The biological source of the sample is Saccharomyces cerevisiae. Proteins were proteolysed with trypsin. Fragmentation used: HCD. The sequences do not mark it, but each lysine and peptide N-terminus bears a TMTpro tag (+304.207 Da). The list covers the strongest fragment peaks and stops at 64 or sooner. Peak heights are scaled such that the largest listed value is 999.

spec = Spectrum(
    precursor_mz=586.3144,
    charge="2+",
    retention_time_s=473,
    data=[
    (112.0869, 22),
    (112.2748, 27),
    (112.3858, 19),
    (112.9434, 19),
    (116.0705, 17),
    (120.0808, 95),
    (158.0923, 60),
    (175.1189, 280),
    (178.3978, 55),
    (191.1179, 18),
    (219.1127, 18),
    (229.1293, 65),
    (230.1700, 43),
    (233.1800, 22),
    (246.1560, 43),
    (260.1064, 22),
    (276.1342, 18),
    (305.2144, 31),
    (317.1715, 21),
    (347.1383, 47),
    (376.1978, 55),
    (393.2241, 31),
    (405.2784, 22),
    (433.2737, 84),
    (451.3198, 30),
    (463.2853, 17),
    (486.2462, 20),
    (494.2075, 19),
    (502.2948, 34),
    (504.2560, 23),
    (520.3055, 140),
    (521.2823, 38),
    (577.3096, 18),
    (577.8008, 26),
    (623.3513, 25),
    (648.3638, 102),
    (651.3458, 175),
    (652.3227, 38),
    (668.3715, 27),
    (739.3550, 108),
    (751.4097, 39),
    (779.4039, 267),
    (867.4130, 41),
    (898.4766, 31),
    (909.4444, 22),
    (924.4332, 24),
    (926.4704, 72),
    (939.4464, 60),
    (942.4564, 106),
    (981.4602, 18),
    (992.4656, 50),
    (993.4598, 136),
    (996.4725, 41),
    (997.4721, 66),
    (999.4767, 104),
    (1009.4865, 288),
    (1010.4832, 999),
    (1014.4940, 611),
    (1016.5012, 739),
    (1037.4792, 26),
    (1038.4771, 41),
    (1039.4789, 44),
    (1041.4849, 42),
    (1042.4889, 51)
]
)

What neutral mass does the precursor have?
1170.614 Da [(m/z − 1.00728) × 2].

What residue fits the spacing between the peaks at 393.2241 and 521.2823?
The difference is 128.0582, which corresponds to glutamine (Q), residue mass 128.0586.

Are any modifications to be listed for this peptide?
Nope.

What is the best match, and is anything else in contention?
QSMQFAR, secure

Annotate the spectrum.
- 175.1189: y1
- 779.4039: b4
- 651.3458: b3
- 520.3055: b2
- 739.3550: y6
- 120.0808: Imm-F
- 433.2737: b1
- 926.4704: b5
- 229.1293: y2-NH3
- 158.0923: y1-NH3
- 376.1978: y3-NH3
- 347.1383: int. SMQ
- 246.1560: y2
- 751.4097: a4
- 521.2823: y4
- 652.3227: y5
- 502.2948: b2-H2O
- 393.2241: y3
- 898.4766: a5
- 305.2144: intact tag
- 577.8008: precursor-NH3++
- 623.3513: a3
- 504.2560: y4-NH3
- 909.4444: b5-NH3
- 405.2784: a1
- 112.0869: Imm-R-NH3
- 494.2075: int. SMQF
- 577.3096: precursor-H2O++

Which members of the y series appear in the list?
y1, y2, y3, y4, y5 and y6.